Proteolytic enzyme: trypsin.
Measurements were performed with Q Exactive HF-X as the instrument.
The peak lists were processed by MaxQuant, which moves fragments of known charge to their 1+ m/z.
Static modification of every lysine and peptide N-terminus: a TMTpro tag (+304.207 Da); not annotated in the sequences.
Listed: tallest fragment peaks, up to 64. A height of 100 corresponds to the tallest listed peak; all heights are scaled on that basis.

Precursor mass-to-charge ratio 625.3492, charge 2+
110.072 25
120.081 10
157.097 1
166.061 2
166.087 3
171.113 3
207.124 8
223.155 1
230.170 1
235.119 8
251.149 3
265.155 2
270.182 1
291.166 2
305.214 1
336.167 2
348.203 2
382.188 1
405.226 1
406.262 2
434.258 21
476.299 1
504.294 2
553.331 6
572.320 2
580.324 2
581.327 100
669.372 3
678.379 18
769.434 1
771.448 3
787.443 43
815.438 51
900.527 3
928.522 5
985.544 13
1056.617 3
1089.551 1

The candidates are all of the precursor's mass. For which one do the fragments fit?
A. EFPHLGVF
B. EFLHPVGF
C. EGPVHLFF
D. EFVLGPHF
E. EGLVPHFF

A
How many b and y ions does each candidate match? 10 for A, 5 for B, 2 for C, 4 for D and 2 for E.

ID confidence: 99%
Peak identities:
581.327 b2
815.438 b4
787.443 a4
110.072 imm H
434.258 b1
678.379 b3
985.544 b6
120.081 imm F
207.124 internal PH-28
235.119 internal PH
553.331 a2
928.522 b5
166.087 y1
900.527 a5
251.149 internal HL
171.113 internal LG
669.372 y6
265.155 y2
406.262 a1
348.203 internal PHL
504.294 internal PHLGV
572.320 y5
405.226 internal PHLG
223.155 internal HL-28
157.097 internal GV
382.188 internal FPH
270.182 internal LGV
305.214 intact tag